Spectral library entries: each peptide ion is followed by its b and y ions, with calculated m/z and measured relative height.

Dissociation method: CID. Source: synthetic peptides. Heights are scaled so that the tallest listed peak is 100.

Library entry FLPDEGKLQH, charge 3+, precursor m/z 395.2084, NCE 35
156.0768|1% <y1>
261.1598|14% <b2>
263.1608|1% <y4(2+)>
284.1353|1% <y2>
291.6715|1% <y5(2+)>
356.1928|1% <y6(2+)>
358.2125|1% <b3>
397.2194|1% <y3>
413.7063|1% <y7(2+)>
450.7449|1% <b8(2+)>
462.2327|100% <y8(2+)>
473.2395|1% <b4>
514.7742|1% <b9(2+)>
518.7747|1% <y9(2+)>
525.3143|1% <y4>
582.3358|1% <y5>
602.2820|1% <b5>
659.3035|1% <b6>
711.3784|1% <y6>
826.4053|1% <y7>

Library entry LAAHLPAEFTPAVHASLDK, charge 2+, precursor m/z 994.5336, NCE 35
375.2238|1% <y3>
393.2245|9% <b4>
462.2558|2% <y4>
506.3085|31% <b5>
519.7825|1% <y10(2+)>
526.2822|1% <b10(2+)>
533.2930|1% <y5>
603.3613|2% <b6>
670.3519|9% <y6>
674.3984|1% <b7>
693.3566|2% <y13(2+)>
728.3908|4% <b14(2+)>
741.8830|1% <y14(2+)>
769.4203|3% <y7>
798.4250|8% <y15(2+)>
803.4410|5% <b8>
807.4254|2% <b16(2+)>
840.4574|3% <y8>
866.9545|11% <y16(2+)>
902.4730|9% <y17(2+)>
921.4809|39% <b18(2+)>
937.5101|20% <y9>
950.5094|15% <b9>
1038.5579|6% <y10>
1051.5571|7% <b10>
1185.6262|11% <y11>
1219.6470|2% <b12>
1314.6688|4% <y12>
1318.7155|8% <b13>
1385.7059|3% <y13>
1455.7743|3% <b14>
1482.7587|100% <y14>
1526.8114|2% <b15>
1595.8428|8% <y15>
1613.8435|1% <b16>
1841.9545|1% <b18>

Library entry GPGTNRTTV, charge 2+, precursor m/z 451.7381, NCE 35
155.0815|18% <b2>
212.1030|12% <b3>
219.1339|24% <y2>
238.6450|1% <y4(2+)>
292.1510|2% <b6(2+)>
313.1506|22% <b4>
320.1816|6% <y3>
342.6748|4% <b7(2+)>
393.1987|100% <b8(2+)>
423.2274|62% <y8(2+)>
427.1936|4% <b5>
476.2827|14% <y4>
583.2947|26% <b6>
590.3256|72% <y5>
684.3423|44% <b7>
691.3734|28% <y6>
748.3948|84% <y7>
785.3900|22% <b8>
845.4476|1% <y8>

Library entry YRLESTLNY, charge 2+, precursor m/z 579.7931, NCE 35
182.0812|16% <y1>
296.1241|42% <y2>
320.1717|8% <b2>
325.1689|1% <b5(2+)>
375.6927|1% <b6(2+)>
409.2082|13% <y3>
432.2347|11% <b7(2+)>
433.2558|4% <b3>
489.2562|93% <b8(2+)>
498.2614|4% <y8(2+)>
510.2558|6% <y4>
562.2984|97% <b4>
597.2878|11% <y5>
649.3304|12% <b5>
726.3304|3% <y6>
750.3781|23% <b6>
839.4146|9% <y7>
863.4622|100% <b7>
977.5051|68% <b8>
995.5156|2% <y8>

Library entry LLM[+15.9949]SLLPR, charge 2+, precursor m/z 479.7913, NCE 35
175.1190|3% <y1>
227.1754|24% <b2>
272.1717|41% <y2>
293.1896|1% <y5(2+)>
366.7073|48% <y6(2+)>
374.2108|17% <b3>
385.2558|64% <y3>
423.2493|20% <y7(2+)>
461.2428|8% <b4>
498.3398|13% <y4>
574.3269|27% <b5>
585.3719|60% <y5>
687.4109|24% <b6>
732.4073|100% <y6>
784.4637|1% <b7>
845.4913|3% <y7>

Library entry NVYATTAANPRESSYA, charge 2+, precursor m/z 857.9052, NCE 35
253.1183|1% <y2>
340.1503|1% <y3>
377.1819|7% <b3>
427.1823|1% <y4>
448.2191|5% <b4>
462.2145|1% <y8(2+)>
497.7331|1% <y9(2+)>
533.2516|1% <y10(2+)>
549.2667|4% <b5>
556.2249|2% <y5>
580.2964|1% <b11(2+)>
583.7755|1% <y11(2+)>
634.2993|2% <y12(2+)>
644.8177|1% <b12(2+)>
650.3144|5% <b6>
669.8179|1% <y13(2+)>
688.3337|3% <b13(2+)>
712.3260|4% <y6>
721.3515|15% <b7>
731.8497|4% <b14(2+)>
751.3495|25% <y14(2+)>
792.3887|24% <b8>
809.3788|100% <y7>
813.3813|20% <b15(2+)>
906.4316|32% <b9>
923.4218|71% <y8>
994.4589|65% <y9>
1003.4843|1% <b10>
1065.4960|29% <y10>
1159.5854|5% <b11>
1166.5437|17% <y11>
1267.5913|16% <y12>
1288.6281|3% <b12>
1338.6284|9% <y13>
1375.6600|5% <b13>
1462.6921|5% <b14>
1501.6918|4% <y14>
1625.7554|1% <b15>

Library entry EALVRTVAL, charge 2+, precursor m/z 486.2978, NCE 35
132.1019|1% <y1>
201.0870|12% <b2>
203.1390|100% <y2>
280.1818|1% <y5(2+)>
285.1739|1% <b5(2+)>
302.2074|5% <y3>
314.1711|11% <b3>
335.6978|1% <b6(2+)>
385.2320|8% <b7(2+)>
386.2580|11% <y7(2+)>
403.2551|12% <y4>
413.2395|11% <b4>
420.7505|51% <b8(2+)>
421.7766|12% <y8(2+)>
559.3562|65% <y5>
569.3406|5% <b5>
658.4246|31% <y6>
670.3882|3% <b6>
769.4567|49% <b7>
771.5087|20% <y7>
840.4938|22% <b8>
842.5458|1% <y8>

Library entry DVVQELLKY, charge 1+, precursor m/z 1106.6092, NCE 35
310.1761|1% <y2>
314.1711|1% <b3>
423.2602|6% <y3>
442.2296|6% <b4>
536.3442|14% <y4>
571.2722|61% <b5>
665.3868|10% <y5>
684.3563|100% <b6>
793.4454|7% <y6>
797.4404|84% <b7>
892.5139|10% <y7>
925.5353|13% <b8>
991.5823|16% <y8>

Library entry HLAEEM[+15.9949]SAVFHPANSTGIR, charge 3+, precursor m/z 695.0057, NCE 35
251.1503|12% <b2>
267.1557|1% <y5(2+)>
288.2030|3% <y2>
322.1874|3% <b3>
324.1772|1% <y6(2+)>
345.2245|3% <y3>
359.6957|1% <y7(2+)>
364.1576|21% <b6(2+)>
407.6736|2% <b7(2+)>
408.2221|8% <y8(2+)>
443.1922|6% <b8(2+)>
446.2722|4% <y4>
451.2299|3% <b4>
476.7516|4% <y9(2+)>
533.3042|2% <y5>
550.2858|10% <y10(2+)>
566.2606|3% <b10(2+)>
580.2725|10% <b5>
599.8200|7% <y11(2+)>
634.7900|26% <b11(2+)>
635.3386|26% <y12(2+)>
647.3471|13% <y6>
683.3165|14% <b12(2+)>
718.3842|7% <y7>
718.8350|7% <b13(2+)>
727.3079|3% <b6>
752.3723|14% <y14(2+)>
814.3400|5% <b7>
815.4370|63% <y8>
816.8936|19% <y15(2+)>
819.3725|4% <b15(2+)>
881.4149|26% <y16(2+)>
885.3771|18% <b8>
898.4070|8% <b17(2+)>
916.9334|100% <y17(2+)>
952.4959|14% <y9>
954.9491|5% <b18(2+)>
973.4755|21% <y18(2+)>
984.4455|15% <b9>
1099.5643|6% <y10>
1131.5139|11% <b10>
1198.6327|2% <y11>
1268.5729|1% <b11>
1269.6698|1% <y12>
1356.7019|1% <y13>

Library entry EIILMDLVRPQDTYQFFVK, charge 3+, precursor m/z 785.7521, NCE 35
243.1339|4% <b2>
246.1812|1% <y2>
356.2180|5% <b3>
393.2496|1% <y3>
416.2236|1% <y6(2+)>
469.3021|5% <b4>
524.2609|1% <y8(2+)>
540.3181|1% <y4>
542.3152|10% <b9(2+)>
588.2902|1% <y9(2+)>
590.8416|1% <b10(2+)>
600.3425|3% <b5>
636.8166|30% <y10(2+)>
668.3766|3% <y5>
712.3843|1% <b12(2+)>
714.8671|100% <y11(2+)>
715.3695|100% <b6>
762.9081|1% <b13(2+)>
764.4014|43% <y12(2+)>
820.9434|23% <y13(2+)>
828.4536|4% <b7>
831.4399|2% <y6>
844.4398|1% <b14(2+)>
878.4568|96% <y14(2+)>
908.4691|1% <b15(2+)>
927.5220|8% <b8>
932.4876|1% <y7>
943.9771|99% <y15(2+)>
1000.5192|61% <y16(2+)>
1047.5145|2% <y8>
1055.5375|1% <b17(2+)>
1057.0612|53% <y17(2+)>
1083.6230|5% <b9>
1105.0718|1% <b18(2+)>
1113.6031|1% <y18(2+)>
1175.5731|1% <y9>
1272.6259|18% <y10>
1423.7614|1% <b12>
1428.7271|1% <y11>

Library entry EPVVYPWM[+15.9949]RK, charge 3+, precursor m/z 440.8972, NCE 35
147.1128|1% <y1>
225.6283|1% <y3(2+)>
227.1026|1% <b2>
303.2139|1% <y2>
318.6679|1% <y4(2+)>
326.1711|1% <b3>
367.1943|17% <y5(2+)>
425.2395|1% <b4>
448.7260|100% <y6(2+)>
498.2602|49% <y7(2+)>
547.7944|46% <y8(2+)>
588.3028|1% <b5>
596.3208|1% <y9(2+)>
636.3286|1% <y4>
685.3555|1% <b6>
733.3814|1% <y5>